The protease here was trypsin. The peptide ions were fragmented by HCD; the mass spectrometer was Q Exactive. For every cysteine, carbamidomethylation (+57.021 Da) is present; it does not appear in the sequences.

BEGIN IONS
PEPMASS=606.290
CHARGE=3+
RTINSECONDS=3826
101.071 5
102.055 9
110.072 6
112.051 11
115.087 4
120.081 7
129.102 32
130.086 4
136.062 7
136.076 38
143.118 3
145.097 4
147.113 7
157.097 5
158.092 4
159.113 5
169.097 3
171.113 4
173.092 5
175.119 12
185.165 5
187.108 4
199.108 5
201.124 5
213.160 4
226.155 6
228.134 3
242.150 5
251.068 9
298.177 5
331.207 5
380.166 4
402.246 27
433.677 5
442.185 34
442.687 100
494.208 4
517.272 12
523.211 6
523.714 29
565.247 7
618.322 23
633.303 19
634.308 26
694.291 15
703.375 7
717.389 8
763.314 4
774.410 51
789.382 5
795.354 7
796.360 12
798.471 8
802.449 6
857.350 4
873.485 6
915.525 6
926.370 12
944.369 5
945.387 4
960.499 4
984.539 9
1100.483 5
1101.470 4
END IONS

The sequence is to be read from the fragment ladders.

The neutral mass of the precursor (m/z 606.290, 3+) is 1815.848 Da.

y ions, from the C-terminus, starting at water plus a proton (19.018):
y1 175.119: +156.101 = R
y? 331.207: +156.088 = possibly R, or G + V
y? 402.246: +71.039 = A
y? 517.272: +115.026 = D
y? 618.322: +101.050 = T
y? 717.389: +99.067 = V
y? 774.410: +57.021 = G
y? 873.485: +99.075 = V
y? 960.499: +87.014 = S
How far from the last y ion to MH+? 856.36 = a stretch of undetermined residues

For the b series, read from the N-terminus and start from a proton (1.007):
b? 380.166: +379.159 = a stretch of undetermined residues
b? 494.208: +114.042 = N
b? 565.247: +71.039 = A
b? 694.291: +129.044 = E
b? 857.350: +163.059 = Y
b? 944.369: +87.019 = S

These steps get as far as [379.159 Da]NAEYSVGVTDA[156.088 Da]R, leaving the gaps open.

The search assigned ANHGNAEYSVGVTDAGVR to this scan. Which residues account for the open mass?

379.159: ANHG, 379.160 by calculation
156.088: GV, 156.090 by calculation
The whole peptide comes to 1815.850 Da, against 1815.848 measured.

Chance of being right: 0.99
Fragment annotation: y1+ = 175.119, y3+ = 331.207, y4+ = 402.246, y5+ = 517.272, y6+ = 618.322, y7+ = 717.389, y8+ = 774.410, y9+ = 873.485, y10+ = 960.499, b4+ = 380.166, b5+ = 494.208, b6+ = 565.247, b7+ = 694.291, b8+ = 857.350, b9+ = 944.369, b11+ = 1100.483, b9-H2O+ = 926.370, a2+ = 158.092, AGV internal = 228.134, immonium E = 102.055, immonium H = 110.072, immonium Y = 136.076